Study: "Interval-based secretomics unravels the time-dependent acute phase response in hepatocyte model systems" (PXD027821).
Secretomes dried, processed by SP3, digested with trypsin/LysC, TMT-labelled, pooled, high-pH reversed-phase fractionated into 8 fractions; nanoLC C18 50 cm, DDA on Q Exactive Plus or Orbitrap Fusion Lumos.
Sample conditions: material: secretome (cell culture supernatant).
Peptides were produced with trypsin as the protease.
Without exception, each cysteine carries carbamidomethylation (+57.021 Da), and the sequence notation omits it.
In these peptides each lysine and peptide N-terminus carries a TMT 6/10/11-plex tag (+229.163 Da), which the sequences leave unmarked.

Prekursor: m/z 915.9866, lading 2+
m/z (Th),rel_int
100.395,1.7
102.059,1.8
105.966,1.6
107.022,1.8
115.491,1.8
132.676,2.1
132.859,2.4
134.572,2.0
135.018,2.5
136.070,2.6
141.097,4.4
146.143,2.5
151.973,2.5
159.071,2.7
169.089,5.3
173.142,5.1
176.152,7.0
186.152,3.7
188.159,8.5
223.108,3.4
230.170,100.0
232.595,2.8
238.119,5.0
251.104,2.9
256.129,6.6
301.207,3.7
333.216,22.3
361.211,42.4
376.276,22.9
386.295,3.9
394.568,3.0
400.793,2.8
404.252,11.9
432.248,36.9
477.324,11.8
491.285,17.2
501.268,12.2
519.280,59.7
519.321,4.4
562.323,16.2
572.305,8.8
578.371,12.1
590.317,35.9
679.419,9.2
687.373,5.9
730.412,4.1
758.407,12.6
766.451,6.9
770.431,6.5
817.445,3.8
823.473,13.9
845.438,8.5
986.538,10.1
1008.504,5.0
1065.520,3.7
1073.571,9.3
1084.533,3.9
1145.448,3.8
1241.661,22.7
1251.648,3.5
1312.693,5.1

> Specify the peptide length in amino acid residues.
Number of residues: 14.

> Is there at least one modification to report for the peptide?
Modifications to report: none.

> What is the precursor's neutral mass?
1829.959 Da, obtained as 2 × (m/z − 1.00728).

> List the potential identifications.
MASAPASYGSTTTK (confidence 99%)

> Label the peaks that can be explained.
tag ion at 230.170; b3 at 519.280; b1 at 361.211; b2 at 432.248; b4 at 590.317; y1 at 376.276; y10 at 1241.661; a1 at 333.216; a3 at 491.285; a4 at 562.323; y6 at 823.473; b6 at 758.407; b3-H2O at 501.268; y3 at 578.371; a2 at 404.252; y2 at 477.324; y7 at 986.538; y8 at 1073.571; y4 at 679.419; b4-H2O at 572.305; b7 at 845.438; y5 at 766.451; int(SAP) at 256.129; b5 at 687.373; y11 at 1312.693; int(SAP-H2O) at 238.119; b8 at 1008.504; a6 at 730.412; a7 at 817.445; b9 at 1065.520; int(SY-CO) at 223.108; int(SY) at 251.104

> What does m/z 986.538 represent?
m/z 986.538: y7, the last 7 residues (YGSTTTK), charge 1+.

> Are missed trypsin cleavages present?
None present.